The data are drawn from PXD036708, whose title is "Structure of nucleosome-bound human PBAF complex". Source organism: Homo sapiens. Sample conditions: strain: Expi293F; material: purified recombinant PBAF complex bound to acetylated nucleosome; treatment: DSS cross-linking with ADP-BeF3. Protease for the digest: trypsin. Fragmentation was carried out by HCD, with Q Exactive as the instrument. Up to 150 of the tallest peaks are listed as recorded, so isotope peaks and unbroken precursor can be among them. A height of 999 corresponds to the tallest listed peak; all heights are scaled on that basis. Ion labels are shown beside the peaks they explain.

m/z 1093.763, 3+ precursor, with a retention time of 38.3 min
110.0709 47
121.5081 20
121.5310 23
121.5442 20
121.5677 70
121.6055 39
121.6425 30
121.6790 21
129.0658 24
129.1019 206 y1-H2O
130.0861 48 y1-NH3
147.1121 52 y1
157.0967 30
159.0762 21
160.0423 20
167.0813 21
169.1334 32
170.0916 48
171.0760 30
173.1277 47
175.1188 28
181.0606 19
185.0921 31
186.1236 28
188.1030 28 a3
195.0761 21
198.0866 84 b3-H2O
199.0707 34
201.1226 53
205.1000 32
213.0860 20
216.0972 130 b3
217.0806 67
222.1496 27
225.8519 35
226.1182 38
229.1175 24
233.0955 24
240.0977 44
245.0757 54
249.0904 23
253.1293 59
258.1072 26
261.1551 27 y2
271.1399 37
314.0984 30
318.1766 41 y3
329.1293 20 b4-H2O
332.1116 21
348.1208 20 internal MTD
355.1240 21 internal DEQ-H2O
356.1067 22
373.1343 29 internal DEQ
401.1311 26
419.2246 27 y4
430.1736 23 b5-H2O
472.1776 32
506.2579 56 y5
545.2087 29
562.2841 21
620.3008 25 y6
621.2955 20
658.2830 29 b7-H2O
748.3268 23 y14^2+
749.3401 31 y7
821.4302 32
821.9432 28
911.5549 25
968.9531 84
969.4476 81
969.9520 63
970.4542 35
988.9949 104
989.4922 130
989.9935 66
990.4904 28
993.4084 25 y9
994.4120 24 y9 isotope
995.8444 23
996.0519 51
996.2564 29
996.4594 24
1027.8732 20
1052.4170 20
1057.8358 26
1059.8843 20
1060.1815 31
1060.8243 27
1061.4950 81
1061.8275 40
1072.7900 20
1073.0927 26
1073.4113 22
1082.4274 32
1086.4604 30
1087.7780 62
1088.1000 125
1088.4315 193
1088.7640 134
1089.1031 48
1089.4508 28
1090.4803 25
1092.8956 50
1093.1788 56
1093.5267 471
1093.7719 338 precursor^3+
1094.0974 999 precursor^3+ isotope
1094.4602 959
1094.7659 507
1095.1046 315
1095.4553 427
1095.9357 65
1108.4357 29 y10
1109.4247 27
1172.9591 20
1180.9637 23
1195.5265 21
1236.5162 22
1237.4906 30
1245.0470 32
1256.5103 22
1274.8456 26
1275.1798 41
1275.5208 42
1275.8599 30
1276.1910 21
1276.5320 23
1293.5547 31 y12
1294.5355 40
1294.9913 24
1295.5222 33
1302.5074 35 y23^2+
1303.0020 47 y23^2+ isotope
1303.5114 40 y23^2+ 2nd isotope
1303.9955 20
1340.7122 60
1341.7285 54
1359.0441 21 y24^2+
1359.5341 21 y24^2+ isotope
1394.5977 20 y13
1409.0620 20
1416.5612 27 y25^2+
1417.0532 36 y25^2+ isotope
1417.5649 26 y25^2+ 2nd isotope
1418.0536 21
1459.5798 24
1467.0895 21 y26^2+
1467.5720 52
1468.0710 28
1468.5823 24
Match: GGTMTDLDEQEDESM[Oxidation]ETTGKDEDENSTGNK
How sure: very high
Elemental formula: C125H199N35O64S2
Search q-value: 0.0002
Precursor neutral mass: 3278.267 Da